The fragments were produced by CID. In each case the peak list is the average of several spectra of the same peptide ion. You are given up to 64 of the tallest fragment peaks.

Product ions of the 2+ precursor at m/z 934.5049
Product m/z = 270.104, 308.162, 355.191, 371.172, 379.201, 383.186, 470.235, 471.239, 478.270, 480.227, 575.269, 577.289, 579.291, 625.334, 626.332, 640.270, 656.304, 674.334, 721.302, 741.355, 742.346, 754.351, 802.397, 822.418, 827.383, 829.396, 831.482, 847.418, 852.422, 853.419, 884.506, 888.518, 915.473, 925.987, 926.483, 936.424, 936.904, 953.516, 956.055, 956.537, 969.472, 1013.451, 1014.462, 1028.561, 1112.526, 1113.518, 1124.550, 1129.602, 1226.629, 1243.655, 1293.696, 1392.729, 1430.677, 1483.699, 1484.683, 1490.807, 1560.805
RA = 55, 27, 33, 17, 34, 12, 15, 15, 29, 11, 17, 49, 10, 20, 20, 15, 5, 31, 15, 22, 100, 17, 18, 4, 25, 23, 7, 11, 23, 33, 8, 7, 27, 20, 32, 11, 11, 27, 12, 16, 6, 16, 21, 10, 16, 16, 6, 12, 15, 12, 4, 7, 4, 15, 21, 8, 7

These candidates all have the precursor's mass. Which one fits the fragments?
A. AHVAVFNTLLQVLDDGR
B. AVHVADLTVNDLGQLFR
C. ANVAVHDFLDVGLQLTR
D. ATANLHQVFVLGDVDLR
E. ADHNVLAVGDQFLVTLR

The answer is A.

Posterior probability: 0.99
Ions assigned: 575.269 [y5]; 674.334 [y6]; 802.397 [y7]; 915.473 [y8]; 1028.561 [y9]; 1129.602 [y10]; 1243.655 [y11]; 1560.805 [y14]; 308.162 [b3]; 379.201 [b4]; 478.270 [b5]; 625.334 [b6]; 953.516 [b9]; 1293.696 [b12]; 847.418 [b16(2+)]; 1226.629 [y11-NH3]; 822.418 [b8-H2O]; 925.987 [precursor-NH3(2+)]; 926.483 [precursor-NH3(2+) isotope]